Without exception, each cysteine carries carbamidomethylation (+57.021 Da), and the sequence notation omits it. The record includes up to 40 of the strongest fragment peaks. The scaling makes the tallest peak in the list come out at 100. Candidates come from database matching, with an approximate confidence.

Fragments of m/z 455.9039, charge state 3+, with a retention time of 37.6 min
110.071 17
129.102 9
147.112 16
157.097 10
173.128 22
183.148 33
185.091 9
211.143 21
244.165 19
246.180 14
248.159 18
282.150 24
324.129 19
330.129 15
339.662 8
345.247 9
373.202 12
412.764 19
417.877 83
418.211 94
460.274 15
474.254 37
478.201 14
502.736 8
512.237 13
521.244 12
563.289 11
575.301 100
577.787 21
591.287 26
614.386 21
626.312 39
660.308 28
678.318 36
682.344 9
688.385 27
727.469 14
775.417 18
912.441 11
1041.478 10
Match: GEHPGLSIDDVVK
Certainty: 0.99
Other candidates: none close
PTMs: none | Elemental formula: C59H96N16O21 | Calculated monoisotopic mass: 1364.6936 Da | Intensity explained: 43% | Cleavages seen: 9 of 12 | Measured neutral mass: 1364.690 Da
Peak labels:
* 110.071 = Imm-H
* 129.102 = y1-H2O
* 147.112 = y1
* 173.128 = y3^2
* 246.180 = y2
* 324.129 = b3
* 330.129 = DDV internal
* 339.662 = b7^2
* 345.247 = y3
* 460.274 = y4
* 478.201 = b5
* 563.289 = a6
* 575.301 = y5
* 591.287 = b6
* 660.308 = b7-H2O
* 678.318 = b7
* 688.385 = y6
* 775.417 = y7

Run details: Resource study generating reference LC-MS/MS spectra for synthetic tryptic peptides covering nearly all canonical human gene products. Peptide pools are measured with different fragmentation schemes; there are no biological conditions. Experimental condition: run type: standard. How were the ions fragmented? By HCD. Origin: chemical peptide synthesis.